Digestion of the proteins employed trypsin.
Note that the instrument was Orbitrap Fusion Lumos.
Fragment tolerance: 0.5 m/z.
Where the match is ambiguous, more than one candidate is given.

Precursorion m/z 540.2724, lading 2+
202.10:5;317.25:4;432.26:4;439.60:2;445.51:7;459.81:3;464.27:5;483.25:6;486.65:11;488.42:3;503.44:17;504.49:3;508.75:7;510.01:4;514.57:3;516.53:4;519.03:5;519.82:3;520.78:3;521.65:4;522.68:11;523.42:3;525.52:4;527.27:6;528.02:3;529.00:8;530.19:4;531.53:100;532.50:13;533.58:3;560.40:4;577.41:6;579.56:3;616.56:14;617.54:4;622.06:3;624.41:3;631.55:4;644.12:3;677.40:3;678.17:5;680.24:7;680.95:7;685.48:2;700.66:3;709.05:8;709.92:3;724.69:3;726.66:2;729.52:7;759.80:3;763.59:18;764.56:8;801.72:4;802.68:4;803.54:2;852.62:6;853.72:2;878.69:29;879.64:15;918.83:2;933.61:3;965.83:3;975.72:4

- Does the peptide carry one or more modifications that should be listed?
  No, none.

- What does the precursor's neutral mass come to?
  1078.530 Da, calculated as (m/z − 1.00728) × 2.

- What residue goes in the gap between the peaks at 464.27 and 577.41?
  A gap of 113.14 fits leucine or isoleucine (L/I), residue mass 113.08.

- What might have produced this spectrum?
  {"NSDFLADGLK": "confident"}

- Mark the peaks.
  432.26 y4; 503.44 y5; 616.56 y6; 763.59 y7; 878.69 y8; 202.10 b2; 464.27 b4; 577.41 b5; 933.61 b9; 560.40 b5-NH3; 531.53 p-H2O 2+; 504.49 y5 iso1; 617.54 y6 iso1; 764.56 y7 iso1; 879.64 y8 iso1

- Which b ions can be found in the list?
  b2, b4, b5 and b9.

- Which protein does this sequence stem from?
  Lipoxygenase (SELMODRAFT_446635, D8ST62), residues 259 to 268; it is shared, with other genes numbering 2.

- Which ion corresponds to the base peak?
  That's p-H2O 2+ at m/z 531.53, in other words the whole peptide after loss of water.

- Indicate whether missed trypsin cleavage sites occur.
  Zero.